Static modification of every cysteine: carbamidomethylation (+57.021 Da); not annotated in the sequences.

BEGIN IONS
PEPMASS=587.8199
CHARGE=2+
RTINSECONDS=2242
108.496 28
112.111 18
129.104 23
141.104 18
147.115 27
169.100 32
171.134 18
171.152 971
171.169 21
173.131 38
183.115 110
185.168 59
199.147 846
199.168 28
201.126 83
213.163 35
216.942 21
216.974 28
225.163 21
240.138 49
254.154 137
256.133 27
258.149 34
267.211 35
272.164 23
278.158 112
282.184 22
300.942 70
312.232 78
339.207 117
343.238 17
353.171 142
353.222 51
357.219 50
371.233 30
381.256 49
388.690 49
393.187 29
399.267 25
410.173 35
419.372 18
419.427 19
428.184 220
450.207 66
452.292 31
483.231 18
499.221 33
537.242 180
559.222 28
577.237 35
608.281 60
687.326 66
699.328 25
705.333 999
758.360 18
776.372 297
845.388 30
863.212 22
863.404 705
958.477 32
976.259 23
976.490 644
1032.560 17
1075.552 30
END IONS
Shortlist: {"VVISAPASGDMK": "99%"}
Modifications: none
Molecular formula: C50H87N13O17S
Monoisotopic mass: 1173.6064 Da
Explained intensity: 88%
Cleavages seen: 11 of 11
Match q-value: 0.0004
Assignments: 129.104 y1-H2O, 141.104 internal AP-CO, 147.115 y1, 169.100 internal AP, 171.152 a2, 173.131 internal IS-CO, 183.115 internal IS-H2O, 185.168 internal VI-CO, 199.147 b2, 201.126 internal IS, 213.163 internal VI, 240.138 internal APA, 254.154 internal ISA-H2O, 256.133 internal SAP, 272.164 internal ISA, 278.158 y2, 312.232 b3, 353.171 y7^2, 371.233 internal VISA, 381.256 b4-H2O, 388.690 y8^2, 393.187 y3, 399.267 b4, 428.184 internal PASGD, 450.207 y4, 452.292 b5-H2O, 537.242 y5, 608.281 y6, 687.326 y7-H2O, 705.333 y7, 758.360 y8-H2O, 776.372 y8, 845.388 y9-H2O, 863.404 y9, 958.477 y10-H2O, 976.490 y10, 1075.552 y11

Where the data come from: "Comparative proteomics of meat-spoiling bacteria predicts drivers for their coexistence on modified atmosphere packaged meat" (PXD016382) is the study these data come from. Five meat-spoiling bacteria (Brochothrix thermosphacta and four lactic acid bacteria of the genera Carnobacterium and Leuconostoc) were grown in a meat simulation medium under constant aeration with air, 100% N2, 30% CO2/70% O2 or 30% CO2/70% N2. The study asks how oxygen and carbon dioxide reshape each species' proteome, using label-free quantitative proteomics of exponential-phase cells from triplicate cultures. Experimental condition: material: bacterial cells; medium: meat simulation medium; time: exponential growth phase. Protein digestion was performed with trypsin. Acquired on Q Exactive HF-X with HCD.